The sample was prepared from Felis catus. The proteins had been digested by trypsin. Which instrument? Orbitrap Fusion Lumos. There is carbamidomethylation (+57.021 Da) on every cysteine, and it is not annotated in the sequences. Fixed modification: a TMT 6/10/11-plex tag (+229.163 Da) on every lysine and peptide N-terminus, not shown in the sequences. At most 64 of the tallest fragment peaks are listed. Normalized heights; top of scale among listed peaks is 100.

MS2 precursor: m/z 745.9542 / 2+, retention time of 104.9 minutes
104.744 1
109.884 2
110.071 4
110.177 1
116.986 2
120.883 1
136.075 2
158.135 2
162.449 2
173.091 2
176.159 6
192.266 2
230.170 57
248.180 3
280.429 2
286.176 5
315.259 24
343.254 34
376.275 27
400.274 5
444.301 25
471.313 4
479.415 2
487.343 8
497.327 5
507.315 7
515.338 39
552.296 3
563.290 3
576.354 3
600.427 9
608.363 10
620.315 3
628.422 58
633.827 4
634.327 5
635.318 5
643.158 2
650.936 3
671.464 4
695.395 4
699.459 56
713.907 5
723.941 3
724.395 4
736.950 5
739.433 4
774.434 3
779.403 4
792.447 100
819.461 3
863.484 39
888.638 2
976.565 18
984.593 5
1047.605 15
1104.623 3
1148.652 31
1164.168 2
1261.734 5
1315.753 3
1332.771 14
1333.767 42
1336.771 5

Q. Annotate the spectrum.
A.
y1 +K: 376.28
y2 +M: 507.32
y3 +T: 608.36
y4 +S: 695.40
y5 +P: 792.45
y6 +A: 863.48
y7 +L: 976.57
y8 +A: 1047.61
y9 +T: 1148.65
b1 +I: 343.25
b2 +T: 444.30
b3 +A: 515.34
b4 +L: 628.42
b5 +A: 699.46
b8 +PST: 984.59
y5-H2O: 774.43
b3-H2O: 497.33
a1: 315.26
a3: 487.34
a4: 600.43
a5: 671.46
parent-H2O²⁺: 736.95
internal TA: 173.09
internal TAL: 286.18
cleaved tag: 230.17

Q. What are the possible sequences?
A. ITALAPSTMK [0.99]

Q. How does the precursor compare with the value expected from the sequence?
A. The error is -0.4 ppm relative to the theoretical m/z of 745.9545.